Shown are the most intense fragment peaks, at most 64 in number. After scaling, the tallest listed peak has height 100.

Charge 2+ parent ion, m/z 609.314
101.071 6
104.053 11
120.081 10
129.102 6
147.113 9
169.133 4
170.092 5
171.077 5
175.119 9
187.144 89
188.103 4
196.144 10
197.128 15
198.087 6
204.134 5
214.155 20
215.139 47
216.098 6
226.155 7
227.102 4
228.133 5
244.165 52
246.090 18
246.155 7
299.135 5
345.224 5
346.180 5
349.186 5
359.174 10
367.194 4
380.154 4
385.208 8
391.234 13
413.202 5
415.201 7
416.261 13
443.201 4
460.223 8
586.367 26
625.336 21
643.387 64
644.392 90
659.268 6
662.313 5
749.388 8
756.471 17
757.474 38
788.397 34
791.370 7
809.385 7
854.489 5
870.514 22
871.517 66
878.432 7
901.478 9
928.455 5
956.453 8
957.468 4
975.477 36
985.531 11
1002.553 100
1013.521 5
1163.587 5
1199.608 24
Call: QSTLYSFFPK, 99%
Modified residues: none
Share of listed intensity explained: 20%
Bond coverage: 7 of 9
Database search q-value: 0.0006
Stretches of unproven order: Q1-S2, S6-F7
Explained peaks:
a1	101.071
imm(F)	120.081
y1-H2O	129.102
y1	147.113
a2	188.103
b2-H2O	198.087
b2	216.098
y2-H2O	226.155
y2	244.165
b3-H2O	299.135
y3	391.234
b4-NH3	413.202
y5	625.336
b6-H2O	662.313
y6	788.397
b7-H2O	809.385
y7	901.478
b8-H2O	956.453

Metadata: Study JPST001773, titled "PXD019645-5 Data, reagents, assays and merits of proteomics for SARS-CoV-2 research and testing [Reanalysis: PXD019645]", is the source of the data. The protein sample was treated with trypsin for digestion. Mass spectrometer: Orbitrap Fusion Lumos.